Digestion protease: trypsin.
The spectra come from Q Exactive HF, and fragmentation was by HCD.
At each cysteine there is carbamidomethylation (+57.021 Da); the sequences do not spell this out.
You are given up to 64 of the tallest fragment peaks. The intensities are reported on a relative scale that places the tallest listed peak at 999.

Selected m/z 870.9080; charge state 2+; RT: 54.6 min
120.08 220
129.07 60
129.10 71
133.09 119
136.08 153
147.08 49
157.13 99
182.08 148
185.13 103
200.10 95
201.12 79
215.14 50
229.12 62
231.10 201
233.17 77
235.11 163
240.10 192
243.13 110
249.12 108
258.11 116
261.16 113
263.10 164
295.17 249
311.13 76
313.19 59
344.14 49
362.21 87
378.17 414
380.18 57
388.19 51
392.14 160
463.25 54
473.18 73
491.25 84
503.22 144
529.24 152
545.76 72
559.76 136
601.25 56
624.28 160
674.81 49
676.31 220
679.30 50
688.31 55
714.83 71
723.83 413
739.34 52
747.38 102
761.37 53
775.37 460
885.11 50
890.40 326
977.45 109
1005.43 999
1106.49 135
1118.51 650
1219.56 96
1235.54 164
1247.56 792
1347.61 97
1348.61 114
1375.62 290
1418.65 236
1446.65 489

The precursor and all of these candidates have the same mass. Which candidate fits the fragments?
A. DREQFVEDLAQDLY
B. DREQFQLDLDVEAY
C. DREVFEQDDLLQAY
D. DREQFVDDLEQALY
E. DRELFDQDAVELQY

Candidate D, DREQFVDDLEQALY. Matched b and y ions stand at 7 for A, 3 for B, 3 for C, 16 for D and 1 for E.

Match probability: 0.99
Explained peaks: 120.08 = immonium F, 136.08 = immonium Y, 157.13 = AL-CO internal, 182.08 = y1, 185.13 = AL internal, 200.10 = QA internal, 201.12 = DL-CO internal, 215.14 = LE-CO internal, 229.12 = DL internal, 240.10 = EQ-H2O internal, 243.13 = LE internal, 258.11 = EQ internal, 295.17 = y2, 313.19 = QAL internal, 344.14 = DDL internal, 503.22 = b8++, 529.24 = b4, 559.76 = b9++, 624.28 = b10++, 676.31 = b5, 679.30 = b11-H2O++, 688.31 = b11++, 714.83 = b12-H2O++, 723.83 = b12++, 747.38 = a6, 775.37 = b6, 890.40 = b7, 1005.43 = b8, 1118.51 = b9, 1219.56 = a10, 1247.56 = b10, 1347.61 = a11, 1348.61 = a11 M+1, 1375.62 = b11, 1418.65 = a12, 1446.65 = b12